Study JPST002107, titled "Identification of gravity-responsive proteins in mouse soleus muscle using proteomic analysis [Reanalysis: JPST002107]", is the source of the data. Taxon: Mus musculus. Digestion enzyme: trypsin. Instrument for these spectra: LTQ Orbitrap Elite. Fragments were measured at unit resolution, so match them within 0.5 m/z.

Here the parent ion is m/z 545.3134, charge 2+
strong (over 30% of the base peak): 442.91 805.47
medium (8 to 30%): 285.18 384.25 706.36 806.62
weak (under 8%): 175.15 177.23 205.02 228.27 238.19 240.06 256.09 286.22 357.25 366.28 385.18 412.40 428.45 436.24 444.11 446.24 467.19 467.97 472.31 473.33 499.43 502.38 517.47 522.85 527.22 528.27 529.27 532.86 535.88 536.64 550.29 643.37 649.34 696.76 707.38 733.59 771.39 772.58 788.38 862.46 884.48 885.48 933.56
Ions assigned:
- y1 +R, 175.15
- y4 +GFG, 436.24
- y6 +VN, 649.34
- y7 +G, 706.36
- y8 +V, 805.47
- y9++ +K, 467.19
- b2 +[Carbamidomethyl]-VK, 285.18
- b3 +V, 384.25
- b3 M+1, 385.18
- y7 M+1, 707.38
- y8 M+1, 806.62
Proposed peptide: [Carbamidomethyl]-VKVGVNGFGR
ID confidence: 80%